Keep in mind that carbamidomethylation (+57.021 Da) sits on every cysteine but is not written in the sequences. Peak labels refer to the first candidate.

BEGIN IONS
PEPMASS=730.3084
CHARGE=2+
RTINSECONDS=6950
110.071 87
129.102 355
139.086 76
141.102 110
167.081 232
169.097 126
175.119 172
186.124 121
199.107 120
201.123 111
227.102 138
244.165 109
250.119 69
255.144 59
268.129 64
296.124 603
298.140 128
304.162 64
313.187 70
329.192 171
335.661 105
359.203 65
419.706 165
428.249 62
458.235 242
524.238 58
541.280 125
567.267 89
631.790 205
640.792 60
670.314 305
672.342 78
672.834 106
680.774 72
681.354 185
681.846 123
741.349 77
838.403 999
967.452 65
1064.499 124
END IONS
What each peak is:
- 141.102: PA-CO internal
- 169.097: PA internal
- 175.119: y(1)
- 199.107: PE-CO internal
- 201.123: a(2)
- 227.102: PE internal
- 255.144: y(2)-NH3
- 298.140: b(3)-H3PO4
- 329.192: y(3)
- 335.661: y(6)^2+
- 419.706: y(8)^2+
- 458.235: y(4)
- 524.238: b(5)-H3PO4
- 567.267: y(11)-H3PO4^2+
- 670.314: y(6)
- 741.349: y(7)
- 838.403: y(8)
- 967.452: y(9)
- 1064.499: y(10)
Sequence: DLS[Phospho]PEPAPDEGPR
Estimated probability: 99%
Error: -0.4 ppm; Bond coverage: 8 of 12; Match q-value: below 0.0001; Taxon: Homo sapiens; Residues whose order the peaks leave open: D1-S3, P8-D9, G11-P12

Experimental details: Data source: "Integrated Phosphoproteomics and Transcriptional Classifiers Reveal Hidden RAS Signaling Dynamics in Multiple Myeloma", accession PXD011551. The sample was obtained from Homo sapiens. The sample was digested using trypsin. Instrument: Q Exactive Plus, HCD.